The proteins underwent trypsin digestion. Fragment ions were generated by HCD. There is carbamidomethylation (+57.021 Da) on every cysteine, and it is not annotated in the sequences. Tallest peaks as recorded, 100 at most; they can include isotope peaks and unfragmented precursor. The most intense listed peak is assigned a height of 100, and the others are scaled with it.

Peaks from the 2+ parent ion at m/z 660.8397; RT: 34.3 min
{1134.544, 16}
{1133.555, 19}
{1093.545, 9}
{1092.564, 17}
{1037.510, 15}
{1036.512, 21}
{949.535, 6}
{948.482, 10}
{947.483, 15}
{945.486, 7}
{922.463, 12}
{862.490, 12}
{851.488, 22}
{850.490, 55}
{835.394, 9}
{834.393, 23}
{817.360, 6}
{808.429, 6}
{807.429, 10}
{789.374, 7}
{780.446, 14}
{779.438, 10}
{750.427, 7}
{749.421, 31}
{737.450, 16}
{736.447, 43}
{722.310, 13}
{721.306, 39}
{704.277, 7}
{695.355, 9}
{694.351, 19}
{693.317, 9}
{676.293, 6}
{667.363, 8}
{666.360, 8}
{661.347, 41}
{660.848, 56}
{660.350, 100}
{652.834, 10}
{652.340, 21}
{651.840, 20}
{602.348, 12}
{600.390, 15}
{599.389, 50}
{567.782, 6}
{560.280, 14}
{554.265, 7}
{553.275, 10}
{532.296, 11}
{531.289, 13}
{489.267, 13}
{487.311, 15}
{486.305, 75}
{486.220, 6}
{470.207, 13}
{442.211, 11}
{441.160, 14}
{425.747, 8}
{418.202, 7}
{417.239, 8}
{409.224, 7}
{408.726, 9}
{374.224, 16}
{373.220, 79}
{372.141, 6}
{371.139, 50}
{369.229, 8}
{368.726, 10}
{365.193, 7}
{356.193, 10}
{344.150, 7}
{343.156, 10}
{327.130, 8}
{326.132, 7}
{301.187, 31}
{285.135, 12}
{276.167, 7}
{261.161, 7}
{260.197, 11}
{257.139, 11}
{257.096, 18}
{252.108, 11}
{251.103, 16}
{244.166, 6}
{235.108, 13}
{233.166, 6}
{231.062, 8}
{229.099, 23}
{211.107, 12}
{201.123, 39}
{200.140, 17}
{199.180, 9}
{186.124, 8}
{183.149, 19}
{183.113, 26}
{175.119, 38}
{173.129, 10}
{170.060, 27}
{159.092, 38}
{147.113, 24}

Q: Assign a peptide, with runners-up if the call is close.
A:
* EVDDIFINDLK	99%

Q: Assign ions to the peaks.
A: y1 = 147.113 | y2 = 260.197 | y4 = 489.267 | y5 = 602.348 | y6 = 749.421 | y7 = 862.490 | y9 = 1092.564 | b3 = 344.150 | b2-H2O = 211.107 | b3-H2O = 326.132 | b4-H2O = 441.160 | a2 = 201.123 | prec-H2O^2+ = 651.840 | prec-H2O^2+ isotope = 652.340 | y6 isotope = 750.427

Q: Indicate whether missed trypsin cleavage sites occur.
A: None were missed.

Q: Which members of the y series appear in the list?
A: y1, y2, y4, y5, y6, y7 and y9.

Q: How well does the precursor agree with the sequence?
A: The calculated m/z equals 660.8377; accordingly, the error equals +3.0 ppm.